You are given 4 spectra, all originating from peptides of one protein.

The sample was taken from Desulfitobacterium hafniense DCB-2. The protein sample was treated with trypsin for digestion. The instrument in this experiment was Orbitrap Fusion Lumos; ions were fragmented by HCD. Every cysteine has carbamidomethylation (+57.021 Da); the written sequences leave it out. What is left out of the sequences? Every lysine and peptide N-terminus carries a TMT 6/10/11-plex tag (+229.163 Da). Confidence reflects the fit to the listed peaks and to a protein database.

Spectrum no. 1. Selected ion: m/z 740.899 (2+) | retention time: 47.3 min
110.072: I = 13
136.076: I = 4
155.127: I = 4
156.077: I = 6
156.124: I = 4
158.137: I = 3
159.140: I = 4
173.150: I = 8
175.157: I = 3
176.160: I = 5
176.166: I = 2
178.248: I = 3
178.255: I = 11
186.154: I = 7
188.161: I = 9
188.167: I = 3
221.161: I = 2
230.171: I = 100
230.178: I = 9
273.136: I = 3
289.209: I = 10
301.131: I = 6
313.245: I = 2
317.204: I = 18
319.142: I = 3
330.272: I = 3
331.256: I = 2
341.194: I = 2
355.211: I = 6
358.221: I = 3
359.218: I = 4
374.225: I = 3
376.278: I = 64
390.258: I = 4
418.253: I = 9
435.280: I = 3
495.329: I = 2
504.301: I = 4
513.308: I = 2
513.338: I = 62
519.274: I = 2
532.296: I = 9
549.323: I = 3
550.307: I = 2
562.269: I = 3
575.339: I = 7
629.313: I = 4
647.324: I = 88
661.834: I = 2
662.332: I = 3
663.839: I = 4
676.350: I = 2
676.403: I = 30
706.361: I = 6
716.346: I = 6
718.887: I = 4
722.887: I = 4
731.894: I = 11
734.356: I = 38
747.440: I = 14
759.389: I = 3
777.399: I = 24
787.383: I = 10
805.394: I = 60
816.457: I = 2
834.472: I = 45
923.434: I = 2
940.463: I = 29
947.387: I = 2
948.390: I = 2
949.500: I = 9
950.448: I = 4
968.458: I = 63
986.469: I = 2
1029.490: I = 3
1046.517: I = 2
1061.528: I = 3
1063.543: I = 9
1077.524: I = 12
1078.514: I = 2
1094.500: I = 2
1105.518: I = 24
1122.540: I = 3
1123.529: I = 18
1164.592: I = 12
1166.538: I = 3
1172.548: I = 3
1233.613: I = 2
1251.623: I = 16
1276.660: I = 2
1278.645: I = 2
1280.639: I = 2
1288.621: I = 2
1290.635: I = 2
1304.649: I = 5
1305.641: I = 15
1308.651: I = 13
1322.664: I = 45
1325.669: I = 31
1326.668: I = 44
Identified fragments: 376.278: y1 | 513.338: y2 | 676.403: y3 | 747.440: y4 | 374.225: y4++ | 834.472: y5 | 949.500: y6 | 1063.543: y7 | 1164.592: y8 | 317.204: b1 | 418.253: b2 | 532.296: b3 | 647.324: b4 | 734.356: b5 | 805.394: b6 | 968.458: b7 | 1105.518: b8 | 495.329: y2-H2O | 816.457: y5-H2O | 1046.517: y7-NH3 | 629.313: b4-H2O | 716.346: b5-H2O | 787.383: b6-H2O | 950.448: b7-H2O | 289.209: a1 | 390.258: a2 | 504.301: a3 | 706.361: a5 | 777.399: a6 | 940.463: a7 | 1077.524: a8 | 731.894: prec-H2O++ | 273.136: int. YH-CO | 301.131: int. YH | 110.072: Imm-H | 136.076: Imm-Y | 230.171: cleaved tag
Candidate: STNDSAYHK
Confidence: very high, 99%
Next best: none

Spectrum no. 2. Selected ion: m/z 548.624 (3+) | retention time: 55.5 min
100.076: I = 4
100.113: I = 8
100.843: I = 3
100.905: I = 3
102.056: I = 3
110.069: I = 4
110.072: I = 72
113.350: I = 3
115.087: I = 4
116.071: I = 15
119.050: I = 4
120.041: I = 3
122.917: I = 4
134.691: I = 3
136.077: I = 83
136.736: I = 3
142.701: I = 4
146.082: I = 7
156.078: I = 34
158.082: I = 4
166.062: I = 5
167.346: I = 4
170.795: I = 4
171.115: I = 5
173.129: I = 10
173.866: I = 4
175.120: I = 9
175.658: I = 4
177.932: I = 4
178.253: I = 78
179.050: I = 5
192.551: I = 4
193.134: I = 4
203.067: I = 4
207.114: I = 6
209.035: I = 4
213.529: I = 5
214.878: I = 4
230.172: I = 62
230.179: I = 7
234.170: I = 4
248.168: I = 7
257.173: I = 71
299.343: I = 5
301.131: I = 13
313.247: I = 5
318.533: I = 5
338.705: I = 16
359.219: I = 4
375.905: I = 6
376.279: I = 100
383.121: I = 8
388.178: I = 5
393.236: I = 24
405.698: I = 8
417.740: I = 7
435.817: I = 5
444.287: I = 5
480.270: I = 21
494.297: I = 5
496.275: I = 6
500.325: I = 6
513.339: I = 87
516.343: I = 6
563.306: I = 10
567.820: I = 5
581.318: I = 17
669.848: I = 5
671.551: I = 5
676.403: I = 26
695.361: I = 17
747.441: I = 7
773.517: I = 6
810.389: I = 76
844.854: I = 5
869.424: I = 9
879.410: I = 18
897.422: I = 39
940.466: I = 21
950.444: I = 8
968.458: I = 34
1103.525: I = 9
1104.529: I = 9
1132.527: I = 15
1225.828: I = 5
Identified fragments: 376.279: y1 | 513.339: y2 | 257.173: y2++ | 676.403: y3 | 338.705: y3++ | 747.441: y4 | 417.740: y5++ | 393.236: b1 | 480.270: b2 | 581.318: b3 | 695.361: b4 | 810.389: b5 | 897.422: b6 | 968.458: b7 | 563.306: b3-H2O | 879.410: b6-H2O | 950.444: b7-H2O | 869.424: a6 | 940.466: a7 | 203.067: int. DS | 301.131: int. YH | 110.072: Imm-H | 136.077: Imm-Y | 230.172: cleaved tag
Candidate: YSTNDSAYHK
Confidence: very high, 99%
Next best: none

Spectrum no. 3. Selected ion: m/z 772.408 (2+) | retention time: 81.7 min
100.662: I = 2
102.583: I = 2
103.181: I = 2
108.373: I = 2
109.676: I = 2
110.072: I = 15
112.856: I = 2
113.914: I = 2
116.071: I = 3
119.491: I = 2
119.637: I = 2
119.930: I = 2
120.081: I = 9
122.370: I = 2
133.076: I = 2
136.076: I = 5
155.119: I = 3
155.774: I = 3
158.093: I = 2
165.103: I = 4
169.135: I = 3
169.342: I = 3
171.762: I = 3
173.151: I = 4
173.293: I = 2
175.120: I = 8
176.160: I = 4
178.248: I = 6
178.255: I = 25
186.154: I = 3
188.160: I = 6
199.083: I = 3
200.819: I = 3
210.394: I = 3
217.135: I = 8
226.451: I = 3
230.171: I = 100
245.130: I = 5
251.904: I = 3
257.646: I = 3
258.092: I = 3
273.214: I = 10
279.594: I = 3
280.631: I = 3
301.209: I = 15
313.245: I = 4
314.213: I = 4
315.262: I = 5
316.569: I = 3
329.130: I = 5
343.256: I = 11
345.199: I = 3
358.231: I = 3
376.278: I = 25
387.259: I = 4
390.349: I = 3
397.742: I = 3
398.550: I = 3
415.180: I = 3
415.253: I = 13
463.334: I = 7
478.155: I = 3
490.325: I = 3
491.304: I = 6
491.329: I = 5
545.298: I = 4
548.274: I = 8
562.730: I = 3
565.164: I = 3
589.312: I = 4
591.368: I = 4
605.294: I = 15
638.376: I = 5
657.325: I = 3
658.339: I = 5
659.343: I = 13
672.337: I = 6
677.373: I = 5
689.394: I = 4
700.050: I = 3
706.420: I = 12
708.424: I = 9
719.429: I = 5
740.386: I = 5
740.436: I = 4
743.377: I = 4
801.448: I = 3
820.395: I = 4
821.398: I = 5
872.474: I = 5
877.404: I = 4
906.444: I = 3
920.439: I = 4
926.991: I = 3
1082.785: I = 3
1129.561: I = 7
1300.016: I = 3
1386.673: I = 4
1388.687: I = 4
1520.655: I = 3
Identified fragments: 376.278: y1 | 491.304: y2 | 638.376: y3 | 801.448: y4 | 872.474: y5 | 1129.561: y7 | 301.209: b1 | 415.253: b2 | 672.337: b4 | 743.377: b5 | 906.444: b6 | 273.214: a1 | 387.259: a2 | 329.130: int. PCA | 120.081: Imm-F | 136.076: Imm-Y | 230.171: cleaved tag
Candidate: ANPCAYFDK
Confidence: very high, 99%
Next best: none

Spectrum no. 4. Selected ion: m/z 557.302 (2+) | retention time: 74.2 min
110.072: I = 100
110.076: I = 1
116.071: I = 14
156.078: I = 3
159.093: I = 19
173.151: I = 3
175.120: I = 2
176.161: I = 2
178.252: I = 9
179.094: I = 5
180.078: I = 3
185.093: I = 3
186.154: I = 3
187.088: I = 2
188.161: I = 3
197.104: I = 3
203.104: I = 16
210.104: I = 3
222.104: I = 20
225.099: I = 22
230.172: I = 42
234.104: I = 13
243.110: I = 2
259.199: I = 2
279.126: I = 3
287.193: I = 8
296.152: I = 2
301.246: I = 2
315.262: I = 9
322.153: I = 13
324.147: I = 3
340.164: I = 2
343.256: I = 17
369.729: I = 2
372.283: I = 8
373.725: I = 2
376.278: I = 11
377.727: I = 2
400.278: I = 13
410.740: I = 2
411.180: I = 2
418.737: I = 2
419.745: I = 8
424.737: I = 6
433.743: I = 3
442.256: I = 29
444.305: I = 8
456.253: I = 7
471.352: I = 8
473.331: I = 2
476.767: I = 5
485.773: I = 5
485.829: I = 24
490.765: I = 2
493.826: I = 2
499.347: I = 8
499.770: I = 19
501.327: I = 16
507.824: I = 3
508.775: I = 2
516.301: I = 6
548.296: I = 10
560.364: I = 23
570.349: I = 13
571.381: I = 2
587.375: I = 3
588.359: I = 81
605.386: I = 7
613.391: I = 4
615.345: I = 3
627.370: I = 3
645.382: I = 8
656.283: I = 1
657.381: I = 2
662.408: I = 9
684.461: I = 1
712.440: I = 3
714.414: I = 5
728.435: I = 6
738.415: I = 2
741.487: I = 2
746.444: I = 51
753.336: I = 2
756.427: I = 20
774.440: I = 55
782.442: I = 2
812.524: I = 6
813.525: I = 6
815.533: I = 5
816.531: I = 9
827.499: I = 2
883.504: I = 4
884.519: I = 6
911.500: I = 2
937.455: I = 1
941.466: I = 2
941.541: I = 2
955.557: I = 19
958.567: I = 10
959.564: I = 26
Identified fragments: 116.071: y1 | 203.104: y2 | 340.164: y3 | 343.256: b1 | 444.305: b2 | 501.327: b3 | 588.359: b4 | 774.440: b5 | 911.500: b6 | 456.253: b6++ | 499.770: b7++ | 185.093: y2-H2O | 322.153: y3-H2O | 753.336: y7-H2O | 570.349: b4-H2O | 756.427: b5-H2O | 490.765: b7-H2O++ | 315.262: a1 | 473.331: a3 | 560.364: a4 | 746.444: a5 | 883.504: a6 | 548.296: prec-H2O++ | 197.104: int. HS-CO | 225.099: int. HS | 296.152: int. WH-CO | 324.147: int. WH | 411.180: int. SWH | 110.072: Imm-H | 159.093: Imm-W | 230.172: cleaved tag
Candidate: ITGSWHSP
Confidence: very high, 99%
Next best: none

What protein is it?
Extracellular solute-binding protein family 5 (Dhaf_3016, B8FZX8).

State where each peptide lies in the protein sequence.
ANPCAYFDK (172-180), YSTNDSAYHK (394-403), STNDSAYHK (395-403), ITGSWHSP (525-532).

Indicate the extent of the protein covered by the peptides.
5% coverage, from 27 of 545 residues.